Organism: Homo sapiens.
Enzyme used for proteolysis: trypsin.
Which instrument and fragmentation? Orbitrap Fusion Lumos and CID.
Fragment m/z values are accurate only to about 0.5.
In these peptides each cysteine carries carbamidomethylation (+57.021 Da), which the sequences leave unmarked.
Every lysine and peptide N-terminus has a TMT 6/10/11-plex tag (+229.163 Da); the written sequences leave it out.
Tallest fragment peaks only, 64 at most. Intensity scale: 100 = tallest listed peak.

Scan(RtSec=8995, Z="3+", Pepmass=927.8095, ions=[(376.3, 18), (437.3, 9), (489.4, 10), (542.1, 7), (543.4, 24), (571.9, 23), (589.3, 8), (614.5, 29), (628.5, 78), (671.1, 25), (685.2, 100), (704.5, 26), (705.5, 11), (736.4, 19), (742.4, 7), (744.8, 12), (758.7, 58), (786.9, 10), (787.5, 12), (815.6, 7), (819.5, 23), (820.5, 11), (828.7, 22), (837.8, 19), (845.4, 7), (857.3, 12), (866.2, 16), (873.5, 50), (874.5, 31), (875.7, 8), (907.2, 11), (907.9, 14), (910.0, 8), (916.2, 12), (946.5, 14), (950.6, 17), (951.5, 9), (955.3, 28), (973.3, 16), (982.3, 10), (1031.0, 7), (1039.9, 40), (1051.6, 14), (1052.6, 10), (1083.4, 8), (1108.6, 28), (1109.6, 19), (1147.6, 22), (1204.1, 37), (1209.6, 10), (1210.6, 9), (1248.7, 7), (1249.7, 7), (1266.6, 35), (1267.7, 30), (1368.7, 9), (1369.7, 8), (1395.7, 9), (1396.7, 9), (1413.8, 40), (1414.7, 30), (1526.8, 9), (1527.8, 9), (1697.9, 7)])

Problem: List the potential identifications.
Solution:
- CAQFHPDGLIFGTGTMDSQIK, probability 99%

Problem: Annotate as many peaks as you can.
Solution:
m/z 376.3: y_1
m/z 437.3: b_5^2+
m/z 489.4: y_2
m/z 543.4: b_7^2+
m/z 571.9: b_8^2+
m/z 589.3: b_3
m/z 628.5: b_9^2+
m/z 685.2: b_10^2+
m/z 704.5: y_4
m/z 705.5: y_4 isotope
m/z 736.4: b_4
m/z 758.7: b_11^2+
m/z 786.9: b_12^2+
m/z 819.5: y_5
m/z 837.8: b_13^2+
m/z 845.4: a_5
m/z 866.2: b_14^2+
m/z 873.5: b_5
m/z 874.5: b_5 isotope
m/z 950.6: y_6
m/z 951.5: y_6 isotope
m/z 955.3: y_16^2+
m/z 982.3: b_16^2+
m/z 1039.9: b_17^2+
m/z 1051.6: y_7
m/z 1052.6: y_7 isotope
m/z 1083.4: b_18^2+
m/z 1108.6: y_8
m/z 1109.6: y_8 isotope
m/z 1204.1: b_20^2+
m/z 1209.6: y_9
m/z 1210.6: y_9 isotope
m/z 1248.7: y_10-H2O
m/z 1266.6: y_10
m/z 1267.7: y_10 isotope
m/z 1368.7: b_10
m/z 1369.7: b_10 isotope
m/z 1395.7: y_11-H2O
m/z 1396.7: y_11-NH3
m/z 1413.8: y_11
m/z 1414.7: y_11 isotope
m/z 1526.8: y_12
m/z 1527.8: y_12 isotope

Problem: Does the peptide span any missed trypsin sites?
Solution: There are none.